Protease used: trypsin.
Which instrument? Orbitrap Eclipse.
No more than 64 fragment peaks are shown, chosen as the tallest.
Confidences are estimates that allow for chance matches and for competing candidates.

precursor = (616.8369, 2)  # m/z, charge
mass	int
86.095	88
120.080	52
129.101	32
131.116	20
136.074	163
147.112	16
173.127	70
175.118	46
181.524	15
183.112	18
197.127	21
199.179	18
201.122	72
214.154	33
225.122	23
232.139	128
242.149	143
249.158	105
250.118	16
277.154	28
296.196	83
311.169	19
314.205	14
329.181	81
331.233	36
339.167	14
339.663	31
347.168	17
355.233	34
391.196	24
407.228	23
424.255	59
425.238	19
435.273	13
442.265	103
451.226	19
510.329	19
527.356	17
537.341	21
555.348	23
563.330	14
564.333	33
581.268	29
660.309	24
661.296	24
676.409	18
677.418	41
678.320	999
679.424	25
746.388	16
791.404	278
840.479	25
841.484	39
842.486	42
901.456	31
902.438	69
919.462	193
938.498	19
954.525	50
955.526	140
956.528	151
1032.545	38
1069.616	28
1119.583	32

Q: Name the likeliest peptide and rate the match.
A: LSIQLPSFDGR
Probability: 99%
Lower-ranked matches: none found

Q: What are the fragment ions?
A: y1 = 175.118, y2 = 232.139, y3 = 347.168, y5 = 581.268, y6 = 678.320, y6 2+ = 339.663, y7 = 791.404, y8 = 919.462, y9 = 1032.545, y10 = 1119.583, b2 = 201.122, b3 = 314.205, b4 = 442.265, b5 = 555.348, y6-H2O = 660.309, y6-NH3 = 661.296, y8-H2O = 901.456, y8-NH3 = 902.438, y8-H2O 2+ = 451.226, b2-H2O = 183.112, b3-H2O = 296.196, b4-H2O = 424.255, b4-NH3 = 425.238, b5-H2O = 537.341, a2 = 173.127, a5 = 527.356, int(IQ-CO) = 214.154, int(IQ) = 242.149, int(SIQ-H2O) = 311.169, int(SIQ) = 329.181, int(IQL) = 355.233, Imm-L/I = 86.095, Imm-F = 120.080

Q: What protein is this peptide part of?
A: Bifunctional nuclease 1 (KIW84_060171, A0A9D4VYX1, Pisum sativum), residues 258 to 268.